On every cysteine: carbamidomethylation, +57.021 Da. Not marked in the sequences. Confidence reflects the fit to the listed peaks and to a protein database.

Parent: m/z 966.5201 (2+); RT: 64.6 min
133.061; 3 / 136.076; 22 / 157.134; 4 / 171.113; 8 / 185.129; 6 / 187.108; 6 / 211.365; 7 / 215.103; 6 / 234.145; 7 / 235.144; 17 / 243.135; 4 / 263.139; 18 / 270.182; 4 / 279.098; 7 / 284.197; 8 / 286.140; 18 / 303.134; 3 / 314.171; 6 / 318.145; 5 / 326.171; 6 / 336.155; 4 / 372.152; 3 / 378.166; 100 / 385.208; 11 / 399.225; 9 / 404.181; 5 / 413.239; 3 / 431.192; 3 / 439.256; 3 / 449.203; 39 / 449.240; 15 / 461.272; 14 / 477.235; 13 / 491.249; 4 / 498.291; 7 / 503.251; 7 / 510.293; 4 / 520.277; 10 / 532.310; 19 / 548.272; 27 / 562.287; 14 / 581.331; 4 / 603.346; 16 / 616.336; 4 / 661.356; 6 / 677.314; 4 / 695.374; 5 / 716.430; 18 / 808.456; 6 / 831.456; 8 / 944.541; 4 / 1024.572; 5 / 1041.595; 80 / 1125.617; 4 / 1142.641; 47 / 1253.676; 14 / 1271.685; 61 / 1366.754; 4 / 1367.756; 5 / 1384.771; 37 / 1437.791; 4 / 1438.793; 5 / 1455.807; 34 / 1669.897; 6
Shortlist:
- VYDVAIETPLDLAANLSK (99%)
Modifications: none
Theoretical neutral mass: 1931.0252 Da
Precursor mass error: +0.3 ppm
Bond coverage: 14 of 17
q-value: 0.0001
Species: Synechocystis sp.
Stretches of unproven order: V1-Y2, N15-L16, S17-K18
Labelled peaks:
133.061; 3 (none) / 136.076; 22 (imm(Y)) / 157.134; 4 (int. AI-CO) / 171.113; 8 (int. VA) / 185.129; 6 (int. AI) / 187.108; 6 (int. DV-CO) / 211.365; 7 (none) / 215.103; 6 (int. DV) / 234.145; 7 (y2) / 235.144; 17 (a2) / 243.135; 4 (int. IE) / 263.139; 18 (b2) / 270.182; 4 (none) / 279.098; 7 (int. YD) / 284.197; 8 (int. VAI) / 286.140; 18 (int. DVA) / 303.134; 3 (none) / 314.171; 6 (int. AIE) / 318.145; 5 (none) / 326.171; 6 (int. PLD) / 336.155; 4 (none) / 372.152; 3 (none) / 378.166; 100 (b3) / 385.208; 11 (none) / 399.225; 9 (int. DVAI) / 404.181; 5 (none) / 413.239; 3 (int. VAIE) / 431.192; 3 (none) / 439.256; 3 (int. PLDL) / 449.203; 39 (int. YDVA) / 449.240; 15 (a4) / 461.272; 14 (y4) / 477.235; 13 (b4) / 491.249; 4 (none) / 498.291; 7 (none) / 503.251; 7 (none) / 510.293; 4 (int. PLDLA) / 520.277; 10 (a5) / 532.310; 19 (y5) / 548.272; 27 (b5) / 562.287; 14 (none) / 581.331; 4 (int. PLDLAA) / 603.346; 16 (y6) / 616.336; 4 (none) / 661.356; 6 (b6) / 677.314; 4 (none) / 695.374; 5 (none) / 716.430; 18 (y7) / 808.456; 6 (none) / 831.456; 8 (y8) / 944.541; 4 (y9) / 1024.572; 5 (y10-NH3) / 1041.595; 80 (y10) / 1125.617; 4 (y11-NH3) / 1142.641; 47 (y11) / 1253.676; 14 (y12-H2O) / 1271.685; 61 (y12) / 1366.754; 4 (y13-H2O) / 1367.756; 5 (y13-H2O 13C) / 1384.771; 37 (y13) / 1437.791; 4 (y14-H2O) / 1438.793; 5 (y14-H2O 13C) / 1455.807; 34 (y14) / 1669.897; 6 (y16)

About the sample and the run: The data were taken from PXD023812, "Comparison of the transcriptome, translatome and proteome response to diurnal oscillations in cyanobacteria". The sample derives from Synechocystis sp. PCC 6803 substr. GT-I. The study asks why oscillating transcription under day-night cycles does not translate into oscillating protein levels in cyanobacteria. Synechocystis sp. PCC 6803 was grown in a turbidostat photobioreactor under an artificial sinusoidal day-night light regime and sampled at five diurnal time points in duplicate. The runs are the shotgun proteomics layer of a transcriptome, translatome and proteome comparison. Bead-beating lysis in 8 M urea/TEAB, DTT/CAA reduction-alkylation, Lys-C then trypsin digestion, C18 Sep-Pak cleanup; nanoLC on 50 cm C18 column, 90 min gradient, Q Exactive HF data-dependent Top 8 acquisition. Sample details: strain: PCC 6803 substrain GT-I; material: cells; medium: BG-11; setting: turbidostat photobioreactor, artificial day-night light regime, 7% CO2. Digestion protease: trypsin. Measured on Q Exactive HF (HCD).